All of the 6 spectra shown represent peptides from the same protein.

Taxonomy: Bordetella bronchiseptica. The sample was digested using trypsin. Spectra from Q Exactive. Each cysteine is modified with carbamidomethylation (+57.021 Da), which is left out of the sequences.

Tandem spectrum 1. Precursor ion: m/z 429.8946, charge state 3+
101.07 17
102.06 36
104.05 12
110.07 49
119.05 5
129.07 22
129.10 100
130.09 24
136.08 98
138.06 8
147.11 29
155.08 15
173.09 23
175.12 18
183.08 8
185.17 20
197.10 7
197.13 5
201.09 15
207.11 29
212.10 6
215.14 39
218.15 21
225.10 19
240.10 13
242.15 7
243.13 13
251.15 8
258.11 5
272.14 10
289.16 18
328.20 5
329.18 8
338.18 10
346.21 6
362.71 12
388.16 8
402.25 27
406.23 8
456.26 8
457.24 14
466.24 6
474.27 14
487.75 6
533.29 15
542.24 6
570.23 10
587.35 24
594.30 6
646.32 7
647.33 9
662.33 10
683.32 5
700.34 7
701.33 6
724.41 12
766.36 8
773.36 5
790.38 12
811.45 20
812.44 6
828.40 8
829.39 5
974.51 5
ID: IEAYSHLQQAK
Confidence: 0.99
Fragment matches:
mz,ion
101.07,imm(Q)
102.06,imm(E)
110.07,imm(H)
129.10,y1-H2O
130.09,y1-NH3
136.08,imm(Y)
147.11,y1
173.09,int. EA-CO
183.08,int. EA-H2O
197.10,int. SH-CO
201.09,int. EA
215.14,a2
218.15,y2
225.10,int. SH
242.15,int. LQ
243.13,b2
251.15,int. HL
328.20,y3-H2O
329.18,y3-NH3
338.18,int. SHL
346.21,y3
362.71,y6^2
388.16,int. YSH
406.23,y7^2
456.26,y4-H2O
457.24,y4-NH3
466.24,int. SHLQ
474.27,y4
487.75,y8^2
587.35,y5
683.32,b6-H2O
701.33,b6
724.41,y6
811.45,y7
974.51,y8
Probable second peptide in the scan: EQIKQEMINR, 3+, precursor 430.23. Ions: y1 175.12, b2 258.11, y2 289.16, y3 402.25, y4 533.29, y5 662.33, y6 790.38

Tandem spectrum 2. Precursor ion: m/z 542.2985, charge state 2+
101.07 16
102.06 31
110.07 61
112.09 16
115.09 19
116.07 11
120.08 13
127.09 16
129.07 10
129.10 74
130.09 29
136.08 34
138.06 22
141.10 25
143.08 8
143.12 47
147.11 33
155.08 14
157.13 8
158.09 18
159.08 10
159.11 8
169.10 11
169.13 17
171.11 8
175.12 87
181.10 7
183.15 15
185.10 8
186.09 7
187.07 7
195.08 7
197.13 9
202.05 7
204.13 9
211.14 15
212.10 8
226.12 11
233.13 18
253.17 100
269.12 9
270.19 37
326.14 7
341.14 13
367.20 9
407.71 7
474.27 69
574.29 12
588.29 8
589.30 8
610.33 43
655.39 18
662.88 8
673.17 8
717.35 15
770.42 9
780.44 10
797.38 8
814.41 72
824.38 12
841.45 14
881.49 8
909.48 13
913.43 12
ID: LRPGADLGER
Confidence: 0.99
Fragment matches:
mz,ion
102.06,imm(E)
112.09,imm(R-NH3)
158.09,y1-NH3
175.12,y1
226.12,int. PGA
253.17,b2-NH3
270.19,b2
407.71,y8^2
474.27,y4
589.30,y5
610.33,b6
717.35,y7
780.44,b8
797.38,y8-NH3
814.41,y8
881.49,a9
909.48,b9

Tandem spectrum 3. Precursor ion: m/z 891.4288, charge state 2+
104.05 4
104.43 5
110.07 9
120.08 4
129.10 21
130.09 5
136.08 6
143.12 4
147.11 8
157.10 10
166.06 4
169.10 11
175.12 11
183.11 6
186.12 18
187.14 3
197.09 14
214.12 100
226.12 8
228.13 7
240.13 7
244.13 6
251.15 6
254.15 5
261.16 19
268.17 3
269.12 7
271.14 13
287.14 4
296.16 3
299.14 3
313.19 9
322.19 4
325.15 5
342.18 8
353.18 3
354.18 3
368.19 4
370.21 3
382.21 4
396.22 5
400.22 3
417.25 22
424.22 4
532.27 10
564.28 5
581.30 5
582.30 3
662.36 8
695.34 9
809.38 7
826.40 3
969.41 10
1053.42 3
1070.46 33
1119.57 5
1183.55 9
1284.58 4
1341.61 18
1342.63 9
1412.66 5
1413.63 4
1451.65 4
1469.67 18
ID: VNVGAGTITCNYDGVNK
Confidence: 0.99
Fragment matches:
mz,ion
129.10,y1-H2O
130.09,y1-NH3
136.08,imm(Y)
147.11,y1
157.10,int. VG
186.12,a2
197.09,b2-NH3
214.12,b2
228.13,int. VGA
244.13,y2-NH3
261.16,y2
271.14,int. NVG
287.14,int. GAGT
296.16,b3-NH3
313.19,b3
342.18,int. NVGA
353.18,b4-NH3
370.21,b4
400.22,y4-NH3
417.25,y4
424.22,b5-NH3
532.27,y5
581.30,b7-H2O
695.34,y6
809.38,y7
969.41,y8
1053.42,y9-NH3
1070.46,y9
1183.55,y10
1284.58,y11
1341.61,y12
1412.66,y13
1451.65,y14-H2O
1469.67,y14

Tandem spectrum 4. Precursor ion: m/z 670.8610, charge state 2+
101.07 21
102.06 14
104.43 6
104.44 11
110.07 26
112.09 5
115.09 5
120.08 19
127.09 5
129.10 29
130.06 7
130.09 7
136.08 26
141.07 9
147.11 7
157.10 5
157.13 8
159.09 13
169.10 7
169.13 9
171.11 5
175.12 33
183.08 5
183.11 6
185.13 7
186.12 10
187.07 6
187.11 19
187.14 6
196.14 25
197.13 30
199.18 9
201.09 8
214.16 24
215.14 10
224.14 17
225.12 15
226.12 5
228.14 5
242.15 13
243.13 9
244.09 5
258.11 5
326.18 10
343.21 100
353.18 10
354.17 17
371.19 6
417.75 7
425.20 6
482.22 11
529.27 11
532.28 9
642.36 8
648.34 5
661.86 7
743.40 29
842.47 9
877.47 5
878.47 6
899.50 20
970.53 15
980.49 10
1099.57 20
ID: QLEAGVTLADPAR
Confidence: 0.99
Fragment matches:
mz,ion
101.07,a1
102.06,imm(E)
112.09,imm(R-NH3)
129.10,int. GV-CO
157.10,int. GV
157.13,int. LA-CO
169.10,int. PA
175.12,y1
183.08,int. EA-H2O
185.13,int. LA
187.07,int. AD
187.14,int. TL-CO
197.13,int. TL-H2O
201.09,int. EA
214.16,a2
215.14,int. TL
224.14,b2-H2O
225.12,b2-NH3
228.14,int. AGV
242.15,b2
243.13,int. LE
258.11,int. EAG
326.18,y3-NH3
343.21,y3
353.18,b3-H2O
354.17,b3-NH3
371.19,b3
425.20,b4-NH3
482.22,b5-NH3
529.27,y5
642.36,y6
661.86,p-H2O^2
743.40,y7
842.47,y8
899.50,y9
970.53,y10
980.49,b10-H2O
1099.57,y11

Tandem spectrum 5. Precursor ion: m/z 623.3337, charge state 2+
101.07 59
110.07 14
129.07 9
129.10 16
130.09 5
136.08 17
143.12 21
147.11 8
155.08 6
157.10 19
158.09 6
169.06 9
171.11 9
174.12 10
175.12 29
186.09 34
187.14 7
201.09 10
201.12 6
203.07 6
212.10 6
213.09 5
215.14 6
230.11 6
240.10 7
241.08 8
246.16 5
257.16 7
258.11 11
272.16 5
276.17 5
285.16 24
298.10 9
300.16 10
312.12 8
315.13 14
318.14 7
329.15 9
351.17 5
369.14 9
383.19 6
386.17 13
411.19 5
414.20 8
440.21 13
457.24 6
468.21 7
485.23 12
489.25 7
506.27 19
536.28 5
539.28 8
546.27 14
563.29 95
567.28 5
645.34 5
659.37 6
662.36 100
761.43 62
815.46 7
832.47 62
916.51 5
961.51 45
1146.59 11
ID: VGQEAVVGPYAR
Confidence: 0.99
Fragment matches:
mz,ion
101.07,imm(Q)
129.10,a2
136.08,imm(Y)
143.12,int. AV-CO
155.08,int. GP
157.10,b2
158.09,y1-NH3
171.11,int. AV
175.12,y1
186.09,int. GQ
201.09,int. EA
230.11,int. QE-CO
240.10,int. QE-H2O
246.16,y2
257.16,a3
258.11,int. QE
285.16,b3
300.16,int. EAV
315.13,int. GQE
318.14,int. GPY
329.15,int. QEA
386.17,int. GQEA
414.20,b4
457.24,a5
468.21,b5-NH3
485.23,b5
489.25,y4-NH3
506.27,y4
536.28,y10-H2O^2
546.27,y5-NH3
563.29,y5
567.28,b6-NH3
645.34,y6-NH3
662.36,y6
761.43,y7
832.47,y8
961.51,y9
1146.59,y11

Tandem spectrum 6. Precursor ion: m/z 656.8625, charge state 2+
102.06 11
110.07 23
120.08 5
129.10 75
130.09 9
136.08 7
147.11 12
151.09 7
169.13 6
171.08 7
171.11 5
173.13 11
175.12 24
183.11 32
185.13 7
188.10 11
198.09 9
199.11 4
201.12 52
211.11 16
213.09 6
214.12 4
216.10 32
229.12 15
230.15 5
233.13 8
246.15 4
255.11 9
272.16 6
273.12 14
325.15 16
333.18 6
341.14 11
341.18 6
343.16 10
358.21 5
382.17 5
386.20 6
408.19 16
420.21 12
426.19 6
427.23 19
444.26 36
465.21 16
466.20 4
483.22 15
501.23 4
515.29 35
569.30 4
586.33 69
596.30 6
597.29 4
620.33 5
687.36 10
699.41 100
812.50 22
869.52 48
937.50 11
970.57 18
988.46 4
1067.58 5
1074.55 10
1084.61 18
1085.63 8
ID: EVNTGILAAPTAR
Confidence: 0.99
Fragment matches:
mz,ion
102.06,a1
171.11,int. GI
175.12,y1
185.13,int. LA
188.10,int. NT-CO
198.09,int. NT-H2O
199.11,int. PT
201.12,a2
211.11,b2-H2O
214.12,int. VN
216.10,int. NT
229.12,b2
246.15,y2
255.11,int. NTG-H2O
273.12,int. NTG
325.15,b3-H2O
341.18,int. AAPT
343.16,b3
386.20,int. NTGI
426.19,b4-H2O
427.23,y4-NH3
444.26,y4
483.22,b5-H2O
501.23,b5
515.29,y5
586.33,y6
596.30,b6-H2O
699.41,y7
812.50,y8
869.52,y9
970.57,y10
1084.61,y11
Probable second peptide in the scan: KTPDQLNVHGFITVSGEK, 3+, precursor 657.34. Ions: y1 147.11, b2 230.15, y3 333.18, y4 420.21, y6 620.33, y9 937.50, y10 1074.55

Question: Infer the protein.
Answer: Bifunctional protein GlmU (glmU, Q7WE21).

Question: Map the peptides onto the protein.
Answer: EVNTGILAAPTAR (168-180), QLEAGVTLADPAR (248-260), IEAYSHLQQAK (310-320), VGQEAVVGPYAR (321-332), LRPGADLGER (333-342), VNVGAGTITCNYDGVNK (377-393).

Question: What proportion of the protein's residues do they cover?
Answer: They cover 76 of 457 residues (17%).